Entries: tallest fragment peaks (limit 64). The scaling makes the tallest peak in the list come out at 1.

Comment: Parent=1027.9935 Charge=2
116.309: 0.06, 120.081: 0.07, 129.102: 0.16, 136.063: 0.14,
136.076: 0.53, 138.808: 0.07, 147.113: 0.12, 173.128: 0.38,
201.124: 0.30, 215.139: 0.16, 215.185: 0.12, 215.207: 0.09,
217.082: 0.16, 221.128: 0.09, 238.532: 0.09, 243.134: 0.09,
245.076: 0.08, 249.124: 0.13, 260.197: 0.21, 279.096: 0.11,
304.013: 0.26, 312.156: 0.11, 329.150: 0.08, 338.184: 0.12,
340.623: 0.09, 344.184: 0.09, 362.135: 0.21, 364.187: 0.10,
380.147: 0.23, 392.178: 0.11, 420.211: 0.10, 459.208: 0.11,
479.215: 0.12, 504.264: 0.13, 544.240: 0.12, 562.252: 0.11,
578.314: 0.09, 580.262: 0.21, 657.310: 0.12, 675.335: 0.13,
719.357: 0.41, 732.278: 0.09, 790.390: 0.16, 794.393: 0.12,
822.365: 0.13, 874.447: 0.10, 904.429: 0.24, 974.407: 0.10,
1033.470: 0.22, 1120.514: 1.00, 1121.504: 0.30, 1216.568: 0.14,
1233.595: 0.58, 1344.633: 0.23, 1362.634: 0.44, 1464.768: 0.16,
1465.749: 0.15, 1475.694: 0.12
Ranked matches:
1. SLYDTLEISENASQDEIK - 99%
Modified residues: none; Theoretical neutral mass: 2053.9692 Da; Bonds covered: 14 of 17; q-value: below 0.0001; From protein: Co-chaperone-curved DNA binding protein (cbpA, A0AAI8MLQ7); Taxon: Helicobacter cinaedi; Precursor neutral mass: 2053.972 Da; Residues whose order the peaks leave open: S1-L2, S13-Q14, D15-E16
Fragment annotation:
y1-H2O+: 129.102
immonium Y: 136.076
y1+: 147.113
a2+: 173.128
b2+: 201.124
int TL: 215.139
int DT: 217.082
int LE: 243.134
int DE: 245.076
y2+: 260.197
int YD: 279.096
int TLE: 344.184
int YDT-H2O: 362.135
b3+: 364.187
int YDT: 380.147
int DTLE: 459.208
b4+: 479.215
y4+: 504.264
b5-H2O+: 562.252
b5+: 580.262
b6-H2O+: 675.335
y6+: 719.357
y7+: 790.390
y8+: 904.429
y9+: 1033.470
y10+: 1120.514
y11-NH3+: 1216.568
y11+: 1233.595
y12-H2O+: 1344.633
y12+: 1362.634

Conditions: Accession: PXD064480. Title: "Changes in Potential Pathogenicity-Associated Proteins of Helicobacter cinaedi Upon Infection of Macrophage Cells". The biological source of the sample is Helicobacter cinaedi CCUG 18818 = ATCC BAA-847. Recorded for this sample: strain: ATCC BAA-847. Protease used: trypsin. Instrument = Q Exactive HF.